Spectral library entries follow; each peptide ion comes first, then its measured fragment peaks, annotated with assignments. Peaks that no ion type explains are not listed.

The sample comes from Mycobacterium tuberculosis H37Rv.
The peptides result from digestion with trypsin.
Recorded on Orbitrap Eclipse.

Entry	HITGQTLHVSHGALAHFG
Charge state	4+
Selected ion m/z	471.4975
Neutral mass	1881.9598
│ m/z (Th) │ Relative intensity │ Ion │
│ 110.07 │ 999 │ Imm-H │
│ 120.08 │ 592 │ Imm-F │
│ 223.11 │ 126 │ y2 │
│ 223.16 │ 432 │ a2 │
│ 251.15 │ 313 │ b2 │
│ 322.19 │ 55 │ internal LAH │
│ 360.17 │ 150 │ y3 │
│ 423.56 │ 120 │ b12^3 │
│ 444.74 │ 71 │ b8^2 │
│ 447.23 │ 71 │ b13^3 │
│ 447.57 │ 75 │ b13^3 13C │
│ 469.26 │ 49 │ internal LAHF │
│ 537.28 │ 143 │ b5 │
│ 615.32 │ 52 │ y6 │
│ 620.32 │ 71 │ b6-18 │
│ 638.33 │ 100 │ b6 │
│ 670.35 │ 93 │ b13^2 │
│ 670.85 │ 95 │ b13^2 13C │
│ 672.35 │ 64 │ y7 │
│ 896.44 │ 74 │ y9 │
//
Reliability: 99%

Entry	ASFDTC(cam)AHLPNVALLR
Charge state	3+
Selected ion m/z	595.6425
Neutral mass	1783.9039
│ m/z (Th) │ Relative intensity │ Ion │
│ 110.07 │ 327 │ Imm-H │
│ 120.08 │ 752 │ Imm-F │
│ 131.08 │ 86 │ a2 │
│ 159.08 │ 89 │ b2 │
│ 175.12 │ 269 │ y1 │
│ 288.20 │ 201 │ y2 │
│ 472.33 │ 93 │ y4 │
│ 632.36 │ 117 │ y11^2 │
│ 682.88 │ 167 │ y12^2 │
│ 740.39 │ 304 │ y13^2 │
│ 782.49 │ 999 │ y7 │
│ 813.93 │ 142 │ y14^2 │
│ 814.43 │ 156 │ y14^2 13C │
│ 895.57 │ 290 │ y8 │
│ 1032.63 │ 193 │ y9 │
//
Reliability: 99%

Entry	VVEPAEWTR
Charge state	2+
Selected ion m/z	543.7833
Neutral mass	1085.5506
│ m/z (Th) │ Relative intensity │ Ion │
│ 171.15 │ 687 │ a2 │
│ 175.12 │ 433 │ y1 │
│ 199.14 │ 308 │ b2 │
│ 276.17 │ 102 │ y2 │
│ 298.14 │ 104 │ internal EPA │
│ 380.20 │ 92 │ y6^2 │
│ 462.25 │ 169 │ y3 │
│ 591.29 │ 132 │ y4 │
│ 662.33 │ 311 │ y5 │
│ 759.38 │ 999 │ y6 │
│ 870.42 │ 142 │ y7-18 │
│ 888.42 │ 321 │ y7 │
//
Reliability: 99%

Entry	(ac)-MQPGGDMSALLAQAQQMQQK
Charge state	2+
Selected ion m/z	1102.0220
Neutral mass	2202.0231
│ m/z (Th) │ Relative intensity │ Ion │
│ 129.10 │ 62 │ y1-18 │
│ 146.06 │ 79 │ a1 │
│ 147.11 │ 46 │ y1 │
│ 174.06 │ 87 │ b1 │
│ 212.10 │ 90 │ internal PGG │
│ 257.16 │ 107 │ y2-18 │
│ 258.14 │ 120 │ y2-17 │
│ 275.17 │ 101 │ y2 │
│ 302.12 │ 98 │ b2 │
│ 327.13 │ 999 │ internal PGGD │
│ 385.22 │ 136 │ y3-18 │
│ 386.20 │ 222 │ y3-17 │
│ 388.16 │ 90 │ internal QQM │
│ 403.23 │ 80 │ y3 │
│ 458.17 │ 258 │ internal PGGDM │
│ 534.27 │ 269 │ y4 │
│ 545.21 │ 140 │ internal PGGDMS │
│ 628.25 │ 96 │ b6 │
│ 645.31 │ 122 │ y5-17 │
│ 662.33 │ 167 │ y5 │
│ 773.36 │ 113 │ y6-17 │
│ 790.39 │ 106 │ y6 │
│ 844.40 │ 59 │ y7-17 │
│ 861.43 │ 297 │ y7 │
│ 972.46 │ 134 │ y8-17 │
│ 989.49 │ 134 │ y8 │
│ 1043.50 │ 78 │ y9-17 │
│ 1060.52 │ 304 │ y9 │
│ 1173.60 │ 172 │ y10 │
│ 1286.69 │ 124 │ y11 │
│ 1444.77 │ 52 │ y13 │
//
Reliability: 99%

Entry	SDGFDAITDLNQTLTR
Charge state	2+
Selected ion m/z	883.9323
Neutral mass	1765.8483
│ m/z (Th) │ Relative intensity │ Ion │
│ 120.08 │ 217 │ Imm-F │
│ 175.12 │ 300 │ y1 │
│ 203.07 │ 114 │ b2 │
│ 260.09 │ 144 │ b3 │
│ 320.12 │ 167 │ internal DGF │
│ 490.30 │ 80 │ y4 │
│ 575.21 │ 88 │ b6-18 │
│ 732.40 │ 195 │ y6 │
│ 845.49 │ 428 │ y7 │
│ 960.51 │ 308 │ y8 │
│ 1061.56 │ 999 │ y9 │
│ 1174.64 │ 413 │ y10 │
│ 1245.68 │ 240 │ y11 │
│ 1360.71 │ 204 │ y12 │
//
Reliability: 99%